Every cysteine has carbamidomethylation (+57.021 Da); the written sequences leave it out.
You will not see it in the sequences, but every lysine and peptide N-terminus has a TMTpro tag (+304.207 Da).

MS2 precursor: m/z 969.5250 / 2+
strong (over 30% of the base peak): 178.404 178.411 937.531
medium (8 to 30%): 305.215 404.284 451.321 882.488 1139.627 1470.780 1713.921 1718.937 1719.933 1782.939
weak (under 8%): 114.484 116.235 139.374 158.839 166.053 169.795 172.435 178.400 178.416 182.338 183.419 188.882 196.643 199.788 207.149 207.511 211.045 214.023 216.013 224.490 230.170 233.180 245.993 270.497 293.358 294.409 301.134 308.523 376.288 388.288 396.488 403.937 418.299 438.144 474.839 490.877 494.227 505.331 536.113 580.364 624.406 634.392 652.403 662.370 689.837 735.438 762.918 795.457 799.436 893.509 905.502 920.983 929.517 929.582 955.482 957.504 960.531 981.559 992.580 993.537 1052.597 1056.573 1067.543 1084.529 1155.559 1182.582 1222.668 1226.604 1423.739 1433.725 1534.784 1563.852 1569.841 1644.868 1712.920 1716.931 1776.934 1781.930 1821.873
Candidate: VTFM(ox)SAVSSQEK
Match probability: 99%
Molecular formula: C72[13C]14H142N16[15N]4O27S
Calculated monoisotopic mass: 1937.0425 Da
Intensity explained: 39%
Bonds covered: 10 of 11
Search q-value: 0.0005
Source protein: Leucyl-cystinyl aminopeptidase (LNPEP, Q9UIQ6)
Protein positions: 219-230
Protein's organism: Homo sapiens
Neutral mass: 1937.035 Da
Stretches of unproven order: S9-Q10
Peak assignments: 305.215 whole tag; 376.288 a1; 404.284 b1; 451.321 y1; 505.331 b2; 580.364 y2; 624.406 a3; 634.392 b3-H2O; 652.403 b3; 735.438 b4-CH4SO; 795.457 y4; 799.436 b4; 882.488 y5; 893.509 b6-CH4SO; 929.517 a6; 937.531 precursor-CH4SO++; 957.504 b6; 960.531 precursor-H2O++; 981.559 y6; 992.580 b7-CH4SO; 1052.597 y7; 1056.573 b7; 1139.627 y8; 1222.668 y9-CH4SO; 1423.739 b11-CH4SO; 1433.725 y10; 1470.780 y11-CH4SO; 1534.784 y11

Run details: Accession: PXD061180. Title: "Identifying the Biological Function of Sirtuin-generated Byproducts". Source species: Homo sapiens. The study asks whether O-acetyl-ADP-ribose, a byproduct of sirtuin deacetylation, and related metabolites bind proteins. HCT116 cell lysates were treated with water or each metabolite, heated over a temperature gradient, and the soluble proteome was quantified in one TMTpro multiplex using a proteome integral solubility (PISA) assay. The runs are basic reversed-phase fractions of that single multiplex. Recorded for this sample: strain: HCT116; material: cell lysate; extract: soluble fraction after 48-58 °C heat gradient; multiplexed treatments: water control, O-acetyl-ADP-ribose, ADP-ribose, nicotinamide, NAD, AMP (1 mM each). Digestion: trypsin. Instrument: Orbitrap Fusion Lumos (fragmentation by HCD).